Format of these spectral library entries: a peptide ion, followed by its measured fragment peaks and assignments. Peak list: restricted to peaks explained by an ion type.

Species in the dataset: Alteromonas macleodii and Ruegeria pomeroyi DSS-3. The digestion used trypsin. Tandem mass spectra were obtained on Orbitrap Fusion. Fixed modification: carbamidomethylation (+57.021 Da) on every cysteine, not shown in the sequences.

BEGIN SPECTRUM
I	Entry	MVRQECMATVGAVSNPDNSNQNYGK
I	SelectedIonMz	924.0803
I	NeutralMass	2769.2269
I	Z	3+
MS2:
(202.081 5) = int SN
(203.121 6) = a2
(204.134 35) = y2
(213.086 9) = int PD
(228.133 8) = int VGA
(258.145 5) = b4(2+)
(367.196 11) = y3
(402.676 6) = b6(2+)
(481.239 29) = y4
(545.230 46) = b9-H2O(2+)
(554.242 8) = b9(2+)
(568.753 33) = y10(2+)
(623.282 10) = b11-H2O(2+)
(623.776 8) = b11-NH3(2+)
(632.284 11) = b11(2+)
(644.315 11) = b5
(804.340 11) = b6
(810.379 8) = y7
(907.373 8) = y8-NH3
(935.386 7) = b7
(1006.425 22) = b8
(1039.432 9) = y9
(1089.457 9) = b9-H2O
(1090.463 10) = b9-NH3
(1107.475 25) = b9
(1119.466 31) = y10-NH3
(1136.495 100) = y10
(1178.542 10) = a10
(1206.540 11) = b10
(1250.534 30) = y11
(1263.554 9) = b11
(1311.601 8) = y24-NH3(2+)
(1334.602 29) = b12
(1337.564 42) = y12
(1634.724 19) = b15
END SPECTRUM
Confidence: 99%

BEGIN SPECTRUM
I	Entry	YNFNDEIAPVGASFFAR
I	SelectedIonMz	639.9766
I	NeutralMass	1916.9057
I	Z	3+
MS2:
(175.119 25) = y1
(254.150 12) = int PVG
(278.114 11) = b2
(359.121 7) = int NDE
(393.224 8) = y3
(476.258 18) = y9(2+)
(540.292 7) = y4
(627.325 22) = y5
(698.360 15) = y6
(755.384 100) = y7
(766.271 8) = b6-NH3
(783.294 11) = b6
(854.453 30) = y8
(879.356 7) = b7-NH3
(896.381 6) = b7
(951.508 59) = y9
(1022.544 6) = y10
END SPECTRUM
Confidence: 99%

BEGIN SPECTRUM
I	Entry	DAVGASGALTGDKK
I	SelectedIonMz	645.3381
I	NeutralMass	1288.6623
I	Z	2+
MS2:
(157.097 4) = int VG
(159.076 37) = a2
(171.113 2) = int AV
(187.071 77) = b2
(216.098 5) = int GAS
(257.196 3) = y2-H2O
(258.145 4) = a3
(275.208 26) = y2
(286.139 21) = b3
(343.161 16) = b4
(386.204 5) = a5
(414.202 5) = b5
(438.740 3) = y9(2+)
(447.259 11) = y4
(474.266 4) = y10(2+)
(502.774 21) = y11(2+)
(548.302 22) = y5
(552.306 23) = y12(2+)
(636.831 4) = prec-NH3(2+)
(661.385 21) = y6
(732.427 9) = y7
(789.447 31) = y8
(858.453 4) = y9-H2O
(876.478 46) = y9
(947.511 20) = y10
(986.532 6) = y11-H2O
(1004.537 100) = y11
(1103.594 6) = y12
END SPECTRUM
Confidence: 99%

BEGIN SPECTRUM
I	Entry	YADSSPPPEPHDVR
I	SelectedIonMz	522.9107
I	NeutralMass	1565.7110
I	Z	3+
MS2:
(157.097 11) = int SP-CO
(158.092 4) = y1-NH3
(159.076 13) = int AD-CO
(175.119 20) = y1
(185.056 7) = int DS-H2O
(185.092 7) = int SP
(187.071 7) = int AD
(195.113 11) = y3(2+)
(199.108 5) = int PE-CO
(203.066 6) = int DS
(207.112 72) = a2
(227.102 8) = int PE
(235.106 26) = b2
(257.161 4) = y2-NH3
(263.640 4) = y4(2+)
(274.187 100) = y2
(312.166 13) = y5(2+)
(324.156 11) = int PPE
(350.135 16) = b3
(389.214 5) = y3
(421.207 9) = int PPPE
(425.215 10) = y7(2+)
(473.741 56) = y8(2+)
(526.274 4) = y4
(576.240 5) = int PEPHD
(623.325 41) = y5
(673.293 23) = int PPEPHD
(849.419 48) = y7
(946.473 49) = y8
(1043.526 11) = y9
END SPECTRUM
Confidence: 99%

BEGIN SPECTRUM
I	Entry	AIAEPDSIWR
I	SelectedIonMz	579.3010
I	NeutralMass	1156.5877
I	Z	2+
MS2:
(157.133 82) = a2
(158.092 2) = y1-NH3
(159.091 3) = immonium W
(173.092 9) = int AE-CO
(175.119 15) = y1
(185.128 59) = b2
(201.087 17) = int AE
(201.122 2) = int SI
(213.086 4) = int PD
(238.155 2) = b3-H2O
(256.165 28) = b3
(282.109 2) = int PDS-H2O
(298.139 2) = int AEP
(300.119 5) = int PDS
(314.171 4) = int IAE
(344.171 7) = y2-NH3
(357.213 4) = a4
(361.197 10) = y2
(367.197 2) = b4-H2O
(378.195 1) = y6-H2O(2+)
(385.207 5) = b4
(387.200 23) = y6(2+)
(413.204 2) = int PDSI
(474.280 4) = y3
(561.315 42) = y4
(599.285 1) = int PDSIW
(676.340 10) = y5
(755.387 1) = y6-H2O
(756.367 5) = y6-NH3
(773.392 100) = y6
(884.423 4) = y7-H2O
(902.435 16) = y7
(955.466 2) = y8-H2O
(956.453 2) = y8-NH3
(973.472 67) = y8
END SPECTRUM
Confidence: 99%